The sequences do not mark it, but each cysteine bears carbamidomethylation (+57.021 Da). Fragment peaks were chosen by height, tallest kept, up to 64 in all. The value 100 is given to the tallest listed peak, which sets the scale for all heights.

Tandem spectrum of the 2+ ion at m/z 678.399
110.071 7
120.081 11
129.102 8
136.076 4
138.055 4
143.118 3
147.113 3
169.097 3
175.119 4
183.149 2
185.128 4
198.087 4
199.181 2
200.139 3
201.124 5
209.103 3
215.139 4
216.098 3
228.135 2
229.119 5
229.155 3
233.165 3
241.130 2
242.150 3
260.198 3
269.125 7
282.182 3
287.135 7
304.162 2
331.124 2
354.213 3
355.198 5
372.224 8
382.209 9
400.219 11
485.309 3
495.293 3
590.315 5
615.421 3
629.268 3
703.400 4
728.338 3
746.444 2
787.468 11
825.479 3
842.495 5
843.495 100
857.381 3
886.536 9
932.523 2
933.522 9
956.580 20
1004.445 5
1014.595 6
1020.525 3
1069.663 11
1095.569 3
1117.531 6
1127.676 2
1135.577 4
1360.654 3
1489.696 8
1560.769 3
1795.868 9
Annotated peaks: y1 +R = 175.119, y5 = 615.421, y7 +GD = 787.468, y8 +V = 886.536, y9 +Q = 1014.595, y10 +I = 1127.676, b2 +EV = 229.119, y3-NH3 = 372.224, y4-NH3 = 485.309, a2 = 201.124
Assignment: EVIQVGDIITLR
Probability: 90%
Chemical formula: C60H106N16O19
Matched intensity: 14%
Cleavages seen: 6 of 11
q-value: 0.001
Precursor neutral mass: 1354.783 Da
Order not shown by the fragments: E1-V2, G6-D7, I8-L11
Likely also present: HAESFGVEFLKDEVVSTELSQDLK, charge 4, m/z 677.59; its peaks: y1 = 147.113, b2 = 209.103, y2 = 260.198, y5 = 590.315, b6 = 629.268, y6 = 703.400, b7 = 728.338, b8 = 857.381, b9 = 1004.445, y9 = 1020.525, b10 = 1117.531, b12 = 1360.654, b13 = 1489.696

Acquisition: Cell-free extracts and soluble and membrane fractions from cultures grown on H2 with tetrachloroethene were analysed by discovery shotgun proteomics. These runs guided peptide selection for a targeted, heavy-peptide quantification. Digestion: trypsin. Acquisition instrument: Orbitrap Exploris 480.